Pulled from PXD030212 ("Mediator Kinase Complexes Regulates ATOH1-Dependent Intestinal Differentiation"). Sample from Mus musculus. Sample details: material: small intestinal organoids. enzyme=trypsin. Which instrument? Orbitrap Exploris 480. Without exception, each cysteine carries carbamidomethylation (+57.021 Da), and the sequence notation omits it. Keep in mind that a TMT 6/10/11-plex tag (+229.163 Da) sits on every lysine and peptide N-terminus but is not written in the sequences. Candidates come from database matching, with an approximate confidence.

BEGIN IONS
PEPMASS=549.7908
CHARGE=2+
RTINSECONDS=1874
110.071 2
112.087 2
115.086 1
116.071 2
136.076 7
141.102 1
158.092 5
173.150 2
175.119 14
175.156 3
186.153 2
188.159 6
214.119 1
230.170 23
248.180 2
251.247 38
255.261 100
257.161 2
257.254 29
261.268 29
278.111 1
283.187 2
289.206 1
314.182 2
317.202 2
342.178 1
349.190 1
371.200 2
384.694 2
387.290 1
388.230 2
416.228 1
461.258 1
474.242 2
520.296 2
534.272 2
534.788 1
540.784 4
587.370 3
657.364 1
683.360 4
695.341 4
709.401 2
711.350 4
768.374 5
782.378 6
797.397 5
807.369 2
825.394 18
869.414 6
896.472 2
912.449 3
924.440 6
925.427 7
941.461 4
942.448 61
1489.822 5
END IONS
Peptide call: SSGSYGGVR (99%)
Theoretical neutral mass: 1097.5668 Da
Error: +0.2 ppm
Bonds covered: 7 of 8
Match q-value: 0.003
Species: Mus musculus
Termini: one end was not made by the enzyme
Residues the ladder does not order: S4-Y5
Fragment matches: intact tag at 230.17, b(7) at 825.39, y(1) at 175.12, Imm-Y at 136.08, y(8) at 782.38, y(1)-NH3 at 158.09, b(6) at 768.37, a(7) at 797.40, a(5) at 683.36, y(7) at 695.34, b(5) at 711.35, prec-H2O++ at 540.78, y(2)-NH3 at 257.16, y(4) at 388.23, b(1) at 317.20, y(4)-NH3 at 371.20, y(5)-NH3 at 534.27, Imm-R-NH3 at 112.09, y(3)-NH3 at 314.18, a(1) at 289.21, b(3) at 461.26